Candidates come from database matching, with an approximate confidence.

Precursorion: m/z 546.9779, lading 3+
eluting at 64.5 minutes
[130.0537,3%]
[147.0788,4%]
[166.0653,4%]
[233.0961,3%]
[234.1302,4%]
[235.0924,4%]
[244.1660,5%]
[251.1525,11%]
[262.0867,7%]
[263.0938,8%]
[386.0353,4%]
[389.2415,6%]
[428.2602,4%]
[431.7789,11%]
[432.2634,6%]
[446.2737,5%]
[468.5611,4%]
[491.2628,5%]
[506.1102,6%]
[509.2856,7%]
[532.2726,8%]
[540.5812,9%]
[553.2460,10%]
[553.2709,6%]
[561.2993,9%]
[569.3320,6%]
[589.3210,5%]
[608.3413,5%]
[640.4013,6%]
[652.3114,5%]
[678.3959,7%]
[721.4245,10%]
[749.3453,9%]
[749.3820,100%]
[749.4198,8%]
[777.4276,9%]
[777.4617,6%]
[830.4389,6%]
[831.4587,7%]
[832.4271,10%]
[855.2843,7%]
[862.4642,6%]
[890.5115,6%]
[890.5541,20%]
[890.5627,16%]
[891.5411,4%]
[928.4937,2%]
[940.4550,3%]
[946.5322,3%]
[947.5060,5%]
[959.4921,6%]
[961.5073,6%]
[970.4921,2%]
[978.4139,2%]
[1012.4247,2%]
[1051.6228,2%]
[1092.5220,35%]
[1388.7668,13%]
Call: IHGLKEVLPVEYGGK (prob. 0.90)
Monoisotopic mass: 1637.9141 Da; Precursor mass error: -1.4 ppm; Backbone bonds with an ion: 6 of 14; Protein match: Retinaldehyde binding protein (D915_003598, A0A2H1CIA4); Position in protein: 243-257; Observed mass: 1637.912 Da; Order not fixed by the main ion series: G3-E6, P9-V10, E11-K15
Peak labels: 749.3820 [y7] | 890.5541 [b8] | 1388.7668 [y13] | 251.1525 [b2] | 509.2856 [y14^3+] | 678.3959 [b6] | 862.4642 [y8] | 389.2415 [b7^2+] | 553.2709 [y5] | 777.4617 [b7]

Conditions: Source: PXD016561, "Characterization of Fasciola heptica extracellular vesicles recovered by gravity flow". Sample from Fasciola hepatica. Extracellular vesicles from 5 h adult worm excretory-secretory culture, concentrated by gravity flow dialysis (1000 kDa) and 0.2 µm filtered; in-solution trypsin digestion, C18 stage tip, nanoLC-ESI-MS/MS on Orbitrap Fusion, Mascot/Scaffold search. Experimental condition: material: extracellular vesicles from excretory-secretory products; time: adult stage, 5 h culture; extract: gravity flow dialysis isolation. Proteins were digested with trypsin.